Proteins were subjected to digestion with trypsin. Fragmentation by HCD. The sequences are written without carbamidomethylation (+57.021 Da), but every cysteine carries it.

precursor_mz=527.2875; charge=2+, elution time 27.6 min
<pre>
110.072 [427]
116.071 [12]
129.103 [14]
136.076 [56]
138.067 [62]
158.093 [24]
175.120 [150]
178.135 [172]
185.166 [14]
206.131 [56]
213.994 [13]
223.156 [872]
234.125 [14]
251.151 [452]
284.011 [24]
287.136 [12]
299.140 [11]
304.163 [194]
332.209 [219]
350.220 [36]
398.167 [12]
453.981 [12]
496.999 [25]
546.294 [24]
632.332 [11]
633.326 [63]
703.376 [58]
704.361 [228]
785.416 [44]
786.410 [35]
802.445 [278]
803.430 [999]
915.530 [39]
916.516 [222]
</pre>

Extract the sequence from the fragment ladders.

The precursor is at m/z 527.2875, its charge is 2+, and its neutral mass is 1052.560 Da.

y-ion series, C-terminus onward, starting at 19.018 (water plus a proton):
y1 175.120: +156.102 = R
y2 304.163: +129.043 = E
y4 546.294: +242.131 = tentatively E + L/I, or K + N, order unknown
y5 633.326: +87.032 = S
y6 704.361: +71.035 = A
y7 803.430: +99.069 = V
y8 916.516: +113.086 = L/I
Difference between MH+ and the last y ion: 137.05 = H

b ions in order from the N-terminus, measured from a proton (1.007):
b2 251.151: +250.144 = tentatively H + L/I, order unknown
b3 350.220: +99.069 = V

Reading, N- to C-terminus: HLVAS<242.131>ER (unresolved stretches are given as masses). Mass does not tell L from I, so L stands for either.

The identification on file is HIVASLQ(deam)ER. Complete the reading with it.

- LQ(deam): calculated 242.127, observed 242.131
The whole peptide comes to 1052.561 Da, against 1052.560 measured.

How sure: 99%
Annotated peaks: y7 = 803.430 | a2 = 223.156 | b2 = 251.151 | imm H = 110.072 | y6 = 704.361 | y8 = 916.516 | b3-H2O = 332.209 | y2 = 304.163 | y1 = 175.120 | y5 = 633.326 | y7-H2O = 785.416 | b3 = 350.220 | y7-NH3 = 786.410 | y1-NH3 = 158.093 | y4 = 546.294 | y2-NH3 = 287.136